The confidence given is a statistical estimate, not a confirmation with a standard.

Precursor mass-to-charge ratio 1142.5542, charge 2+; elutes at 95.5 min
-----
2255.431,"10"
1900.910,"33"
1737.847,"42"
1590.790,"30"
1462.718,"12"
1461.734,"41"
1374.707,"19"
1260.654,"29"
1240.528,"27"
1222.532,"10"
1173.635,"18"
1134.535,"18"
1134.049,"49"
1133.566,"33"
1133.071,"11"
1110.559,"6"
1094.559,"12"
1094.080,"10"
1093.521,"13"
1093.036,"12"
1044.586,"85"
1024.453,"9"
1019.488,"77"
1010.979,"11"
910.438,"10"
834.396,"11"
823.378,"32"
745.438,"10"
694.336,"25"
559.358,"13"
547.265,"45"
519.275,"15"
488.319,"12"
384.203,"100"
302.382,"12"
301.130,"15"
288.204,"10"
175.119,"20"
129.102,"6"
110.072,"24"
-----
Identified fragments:
110.072	imm. H
175.119	y1
288.204	y2
301.130	HY internal
384.203	b3
488.319	y4
519.275	a4
547.265	b4
559.358	y5
694.336	b5
745.438	y6
823.378	b6
1010.979	y17-NH3++
1019.488	y17++
1024.453	b8
1044.586	y9
1134.049	precursor-NH3++
1173.635	y10
1240.528	b10
1260.654	y11
1374.707	y12
1461.734	y13
1590.790	y14
1737.847	y15
1900.910	y16
Assignment: VFHYFESNSEPTTWASIIR
Confidence: 99%
Mods: none
Elemental formula: C106H150N26O31
Theoretical neutral mass: 2283.0960 Da
Error: -1.0 ppm
Bond coverage: 14 of 18
Taxon: Homo sapiens

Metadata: Organism of origin: Homo sapiens. The peptides come from proteins digested with trypsin. MS/MS fragmentation: HCD.